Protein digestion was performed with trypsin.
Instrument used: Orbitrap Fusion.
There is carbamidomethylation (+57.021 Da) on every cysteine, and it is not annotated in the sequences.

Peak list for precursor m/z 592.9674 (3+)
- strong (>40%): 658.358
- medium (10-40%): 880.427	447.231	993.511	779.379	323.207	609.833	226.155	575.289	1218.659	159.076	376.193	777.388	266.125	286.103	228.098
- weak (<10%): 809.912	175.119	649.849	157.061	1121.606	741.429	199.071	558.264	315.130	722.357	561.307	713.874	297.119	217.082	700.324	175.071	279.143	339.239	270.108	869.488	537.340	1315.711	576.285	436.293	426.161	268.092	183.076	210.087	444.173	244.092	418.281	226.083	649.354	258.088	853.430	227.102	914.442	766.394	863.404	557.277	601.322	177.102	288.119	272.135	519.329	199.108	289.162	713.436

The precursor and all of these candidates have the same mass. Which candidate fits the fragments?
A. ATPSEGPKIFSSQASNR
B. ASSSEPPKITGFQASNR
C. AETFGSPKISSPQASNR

B

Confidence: 0.99
Fragment ions:
ion	m/z
y12 2+	658.36
y8	880.43
y4	447.23
y9	993.51
y7	779.38
int(PPK)	323.21
y11 2+	609.83
int(PK)	226.16
y5	575.29
y11	1218.66
b2	159.08
y3	376.19
b3-H2O	228.10
y15 2+	809.91
y1	175.12
y12-NH3 2+	649.85
int(SS-H2O)	157.06
y10	1121.61
int(SE-H2O)	199.07
y5-NH3	558.26
b4-H2O	315.13
y6	722.36
y10 2+	561.31
y13-H2O 2+	713.87
int(SE)	217.08
int(SS)	175.07
y5-H2O 2+	279.14
int(PKI)	339.24
int(PPKIT)	537.34
y12	1315.71
int(PPKI)	436.29
b5-H2O	444.17
y12-H2O 2+	649.35
y16 2+	853.43
int(EP)	227.10
y14 2+	766.39
y8-NH3	863.40
y5-H2O	557.28
y11-NH3 2+	601.32
y2-NH3	272.14
int(EP-CO)	199.11
y2	289.16